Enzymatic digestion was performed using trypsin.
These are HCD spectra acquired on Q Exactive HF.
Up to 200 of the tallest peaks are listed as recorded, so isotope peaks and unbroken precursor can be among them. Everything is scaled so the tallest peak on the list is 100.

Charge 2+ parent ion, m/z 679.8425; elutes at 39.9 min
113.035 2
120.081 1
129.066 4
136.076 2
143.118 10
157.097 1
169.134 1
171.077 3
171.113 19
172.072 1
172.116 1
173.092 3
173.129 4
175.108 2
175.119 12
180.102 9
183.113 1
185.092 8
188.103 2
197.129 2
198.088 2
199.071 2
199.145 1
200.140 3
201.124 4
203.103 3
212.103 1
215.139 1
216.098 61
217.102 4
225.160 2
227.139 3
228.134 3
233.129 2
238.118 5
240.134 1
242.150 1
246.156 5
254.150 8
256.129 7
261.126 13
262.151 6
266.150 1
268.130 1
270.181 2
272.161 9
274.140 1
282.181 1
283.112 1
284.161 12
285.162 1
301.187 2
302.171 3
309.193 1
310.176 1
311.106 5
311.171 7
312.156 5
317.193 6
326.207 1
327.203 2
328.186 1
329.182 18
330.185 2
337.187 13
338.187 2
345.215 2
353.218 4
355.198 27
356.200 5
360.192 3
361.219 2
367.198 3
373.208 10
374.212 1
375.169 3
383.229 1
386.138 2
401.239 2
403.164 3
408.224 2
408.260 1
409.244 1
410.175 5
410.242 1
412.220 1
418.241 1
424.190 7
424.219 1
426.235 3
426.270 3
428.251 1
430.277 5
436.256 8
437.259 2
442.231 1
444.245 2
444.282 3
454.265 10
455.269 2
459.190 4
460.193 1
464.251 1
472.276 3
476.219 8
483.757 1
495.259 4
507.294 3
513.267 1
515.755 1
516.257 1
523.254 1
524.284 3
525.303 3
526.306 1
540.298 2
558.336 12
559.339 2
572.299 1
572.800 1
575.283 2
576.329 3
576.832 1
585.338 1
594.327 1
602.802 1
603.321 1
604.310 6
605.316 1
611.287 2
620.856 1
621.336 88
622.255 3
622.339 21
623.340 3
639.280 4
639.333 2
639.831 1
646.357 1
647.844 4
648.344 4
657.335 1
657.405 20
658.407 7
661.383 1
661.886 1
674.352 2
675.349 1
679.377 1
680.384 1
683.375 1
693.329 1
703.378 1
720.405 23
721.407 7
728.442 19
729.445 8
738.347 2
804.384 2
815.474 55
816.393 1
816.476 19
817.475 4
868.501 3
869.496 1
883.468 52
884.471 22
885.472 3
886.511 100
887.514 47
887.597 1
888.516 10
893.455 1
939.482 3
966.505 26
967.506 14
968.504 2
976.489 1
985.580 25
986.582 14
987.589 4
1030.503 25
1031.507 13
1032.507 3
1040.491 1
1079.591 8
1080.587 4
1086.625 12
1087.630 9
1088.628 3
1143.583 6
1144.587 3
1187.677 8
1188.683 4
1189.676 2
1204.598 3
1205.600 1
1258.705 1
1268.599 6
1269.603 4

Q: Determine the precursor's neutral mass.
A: With 1.00728 as the proton mass, (m/z − 1.00728) × 2 = 1357.670 Da.

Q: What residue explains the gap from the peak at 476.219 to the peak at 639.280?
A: A gap of 163.061 fits tyrosine (Y), residue mass 163.063.

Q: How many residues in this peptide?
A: Its length is 11 residues.

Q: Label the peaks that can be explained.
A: 175.119: y(1) +R | 262.151: y(2) +S | 361.219: y(3) +V | 524.284: y(4) +Y | 621.336: y(5) +P | 311.171: y(5)(2+) | 720.405: y(6) +V | 883.468: y(7) +Y | 1030.503: y(8) +M[+15.9949] | 515.755: y(8)(2+) | 1143.583: y(9) +I | 572.299: y(9)(2+) | 216.098: b(2) +TN | 329.182: b(3) +I | 476.219: b(4) +M[+15.9949] | 639.280: b(5) +Y | 738.347: b(6) +V | 603.321: y(5)-H2O | 604.310: y(5)-NH3 | 703.378: y(6)-NH3 | 966.505: y(8)-CH4SO | 483.757: y(8)-CH4SO(2+) | 1079.591: y(9)-CH4SO | 540.298: y(9)-CH4SO(2+) | 198.088: b(2)-H2O | 199.071: b(2)-NH3 | 312.156: b(3)-NH3 | 412.220: b(4)-CH4SO | 459.190: b(4)-NH3 | 575.283: b(5)-CH4SO | 622.255: b(5)-NH3 | 674.352: b(6)-CH4SO | 188.103: a(2) | 301.187: a(3) | 611.287: a(5) | 647.844: precursor-CH4SO(2+) | 360.192: internal YVP | 375.169: internal NIM[+15.9949] | 410.175: internal M[+15.9949]YV | 424.190: internal IM[+15.9949]Y | 523.254: internal YVPY | 136.076: imm(Y) | 217.102: b(2) iso1 | 330.185: b(3) iso1 | 460.193: b(4)-NH3 iso1 | 516.257: y(8)(2+) iso1 | 572.800: y(9)(2+) iso1 | 605.316: y(5)-NH3 iso1 | 622.339: y(5) iso1 | 623.340: y(5) iso2 | 648.344: precursor-CH4SO(2+) iso1 | 721.407: y(6) iso1 | 884.471: y(7) iso1 | 885.472: y(7) iso2 | 967.506: y(8)-CH4SO iso1 | 968.504: y(8)-CH4SO iso2 | 1031.507: y(8) iso1 | 1032.507: y(8) iso2 | 1080.587: y(9)-CH4SO iso1 | 1144.587: y(9) iso1

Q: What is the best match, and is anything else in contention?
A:
- TNIM[+15.9949]YVPYVSR (prob. 99%)
Likely co-fragmented peptide: VATTVASAVQLAAR [z=2] - 171.113: b(2) | 246.156: y(2) | 272.161: b(3) | 317.193: y(3) | 373.208: b(4) | 430.277: y(4) | 472.276: b(5) | 558.336: y(5) | 657.405: y(6) | 728.442: y(7) | 815.474: y(8) | 886.511: y(9) | 985.580: y(10) | 1086.625: y(11) | 1187.677: y(12) | 1258.705: y(13)